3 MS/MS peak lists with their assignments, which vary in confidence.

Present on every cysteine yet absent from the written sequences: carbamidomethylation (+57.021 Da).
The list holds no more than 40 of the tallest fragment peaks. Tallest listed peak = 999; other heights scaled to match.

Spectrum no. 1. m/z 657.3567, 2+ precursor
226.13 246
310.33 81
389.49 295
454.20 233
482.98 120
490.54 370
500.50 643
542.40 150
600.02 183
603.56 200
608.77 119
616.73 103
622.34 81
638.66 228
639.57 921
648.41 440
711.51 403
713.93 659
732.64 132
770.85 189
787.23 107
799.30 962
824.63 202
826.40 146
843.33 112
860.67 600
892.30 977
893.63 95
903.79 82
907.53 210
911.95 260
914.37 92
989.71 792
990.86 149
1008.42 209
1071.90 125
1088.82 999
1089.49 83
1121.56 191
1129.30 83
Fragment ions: 389.49 -> y3 | 490.54 -> y4 | 603.56 -> y5 | 732.64 -> y6 | 860.67 -> y7 | 989.71 -> y8 | 1088.82 -> y9 | 226.13 -> b2 | 454.20 -> b4 | 711.51 -> b6 | 824.63 -> b7 | 907.53 -> b8-H2O | 648.41 -> prec-H2O 2+ | 990.86 -> y8 13C
Putative peptide: [Delta:H(2)C(2)]-AQVEQELTTLR
Conf.: medium, 80%
Next best: nothing close

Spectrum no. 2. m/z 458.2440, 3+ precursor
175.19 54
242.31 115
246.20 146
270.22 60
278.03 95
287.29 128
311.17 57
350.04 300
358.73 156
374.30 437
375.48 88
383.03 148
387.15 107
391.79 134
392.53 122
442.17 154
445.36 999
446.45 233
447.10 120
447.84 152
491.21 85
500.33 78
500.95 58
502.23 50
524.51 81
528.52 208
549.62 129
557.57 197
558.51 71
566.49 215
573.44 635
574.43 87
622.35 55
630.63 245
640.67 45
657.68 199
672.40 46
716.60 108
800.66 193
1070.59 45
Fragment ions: 175.19 -> y1 | 246.20 -> y2 | 374.30 -> y3 | 445.36 -> y4 | 573.44 -> y5 | 287.29 -> y5 2+ | 716.60 -> y6 | 358.73 -> y6 2+ | 502.23 -> y9 2+ | 566.49 -> y10 2+ | 630.63 -> y11 2+ | 242.31 -> b2 | 528.52 -> b5 | 657.68 -> b6 | 800.66 -> b7 | 350.04 -> y6-H2O 2+ | 557.57 -> y10-H2O 2+ | 391.79 -> b7-H2O 2+ | 375.48 -> y3 13C | 446.45 -> y4 13C | 574.43 -> y5 13C
Putative peptide: LKQSAEE[Methyl]QAQAR
Conf.: fairly high, 90%
Next best: nothing close

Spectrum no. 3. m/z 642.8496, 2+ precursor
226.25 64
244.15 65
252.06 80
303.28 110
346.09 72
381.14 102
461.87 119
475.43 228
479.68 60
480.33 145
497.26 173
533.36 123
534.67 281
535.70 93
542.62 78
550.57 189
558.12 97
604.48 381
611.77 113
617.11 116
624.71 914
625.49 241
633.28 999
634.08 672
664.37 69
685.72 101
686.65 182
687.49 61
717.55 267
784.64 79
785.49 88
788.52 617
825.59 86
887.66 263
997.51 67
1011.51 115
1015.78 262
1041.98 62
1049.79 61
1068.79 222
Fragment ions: 303.28 -> y2 | 475.43 -> y4 | 604.48 -> y5 | 717.55 -> y6 | 788.52 -> y7 | 887.66 -> y8 | 1015.78 -> y9 | 558.12 -> y10 2+ | 480.33 -> b4-NH3 | 664.37 -> b6-NH3
Putative peptide: [Acetyl]-QVQVALETAQR
Conf.: very low, 35%
Next best: nothing close

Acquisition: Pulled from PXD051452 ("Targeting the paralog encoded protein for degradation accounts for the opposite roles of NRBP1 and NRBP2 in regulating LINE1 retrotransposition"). Sampled organism(s): Homo sapiens. The study asks how the paralogous pseudokinases NRBP1 and NRBP2 regulate LINE1 retrotransposition. Endogenous NRBP1/2 was immunoprecipitated from MCF-7 cells with an antibody recognising both proteins and compared with a normal rabbit IgG control, in three replicates, to define the interactome. CHAPS lysis, anti-NRBP1/2 or IgG immunoprecipitation on Protein G Dynabeads, 4–12% Bis-Tris gel, in-gel trypsin digestion; nanoLC C18 on LTQ Orbitrap XL (TOP5) or Orbitrap Elite (TOP25), data-dependent acquisition. Proteins were proteolysed with trypsin. Low-resolution MS/MS; allow 0.5 m/z on fragment masses.